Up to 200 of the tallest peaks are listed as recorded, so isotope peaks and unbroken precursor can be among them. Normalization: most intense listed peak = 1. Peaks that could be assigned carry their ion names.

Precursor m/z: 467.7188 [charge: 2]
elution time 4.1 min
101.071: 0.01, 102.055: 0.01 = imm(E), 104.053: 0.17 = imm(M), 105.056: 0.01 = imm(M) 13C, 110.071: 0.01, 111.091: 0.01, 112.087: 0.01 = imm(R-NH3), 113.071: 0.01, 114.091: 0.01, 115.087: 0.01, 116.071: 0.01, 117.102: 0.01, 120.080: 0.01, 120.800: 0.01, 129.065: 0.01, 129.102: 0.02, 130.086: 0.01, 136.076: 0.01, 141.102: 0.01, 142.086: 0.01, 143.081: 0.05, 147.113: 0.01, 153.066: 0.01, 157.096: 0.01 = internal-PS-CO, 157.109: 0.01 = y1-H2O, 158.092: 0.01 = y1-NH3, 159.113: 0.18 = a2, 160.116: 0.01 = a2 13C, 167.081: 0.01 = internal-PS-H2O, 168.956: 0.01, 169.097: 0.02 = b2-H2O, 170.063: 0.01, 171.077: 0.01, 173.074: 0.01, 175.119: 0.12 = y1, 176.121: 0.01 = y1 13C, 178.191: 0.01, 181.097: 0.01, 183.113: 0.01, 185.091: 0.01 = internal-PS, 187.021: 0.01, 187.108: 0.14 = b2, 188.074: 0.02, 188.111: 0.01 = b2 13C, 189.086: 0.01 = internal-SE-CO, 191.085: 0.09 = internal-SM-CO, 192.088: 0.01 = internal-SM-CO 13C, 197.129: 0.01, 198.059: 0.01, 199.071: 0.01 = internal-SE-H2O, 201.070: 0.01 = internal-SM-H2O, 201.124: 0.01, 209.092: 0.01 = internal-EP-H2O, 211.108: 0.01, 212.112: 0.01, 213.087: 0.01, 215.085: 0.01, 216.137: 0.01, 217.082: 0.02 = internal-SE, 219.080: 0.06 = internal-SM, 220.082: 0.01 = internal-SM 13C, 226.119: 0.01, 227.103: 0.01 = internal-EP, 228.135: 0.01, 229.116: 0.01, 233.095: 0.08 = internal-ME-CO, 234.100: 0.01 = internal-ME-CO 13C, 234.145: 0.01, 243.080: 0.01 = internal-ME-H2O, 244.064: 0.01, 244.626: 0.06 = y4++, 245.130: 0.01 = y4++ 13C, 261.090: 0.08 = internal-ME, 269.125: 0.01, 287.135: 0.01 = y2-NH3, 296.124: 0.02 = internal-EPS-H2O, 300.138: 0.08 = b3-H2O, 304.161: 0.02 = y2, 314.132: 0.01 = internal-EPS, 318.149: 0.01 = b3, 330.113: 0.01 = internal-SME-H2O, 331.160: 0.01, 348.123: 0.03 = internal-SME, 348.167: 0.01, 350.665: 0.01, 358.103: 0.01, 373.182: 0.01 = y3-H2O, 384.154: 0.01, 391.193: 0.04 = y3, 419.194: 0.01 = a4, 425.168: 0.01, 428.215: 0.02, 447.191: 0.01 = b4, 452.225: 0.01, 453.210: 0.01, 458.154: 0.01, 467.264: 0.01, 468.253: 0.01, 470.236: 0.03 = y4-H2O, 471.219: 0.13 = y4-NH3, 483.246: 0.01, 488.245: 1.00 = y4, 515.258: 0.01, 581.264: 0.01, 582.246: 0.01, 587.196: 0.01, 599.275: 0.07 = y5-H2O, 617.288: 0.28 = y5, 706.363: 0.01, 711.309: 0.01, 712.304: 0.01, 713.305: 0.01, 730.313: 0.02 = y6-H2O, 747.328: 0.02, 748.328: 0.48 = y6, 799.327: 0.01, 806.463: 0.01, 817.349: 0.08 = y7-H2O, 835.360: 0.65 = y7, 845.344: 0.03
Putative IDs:
  VSMEPSER [confident]
Modifications: none
Chemical formula: C37H63N11O15S
Monoisotopic mass: 933.4226 Da
Error: +0.5 ppm
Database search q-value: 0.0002
Residues whose order the peaks leave open: none

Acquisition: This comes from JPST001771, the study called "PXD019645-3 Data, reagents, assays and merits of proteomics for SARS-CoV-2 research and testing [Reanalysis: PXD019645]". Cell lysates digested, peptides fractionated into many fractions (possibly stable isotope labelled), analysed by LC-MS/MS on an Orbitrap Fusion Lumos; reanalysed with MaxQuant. Protease: trypsin. Instrument used: Orbitrap Fusion Lumos.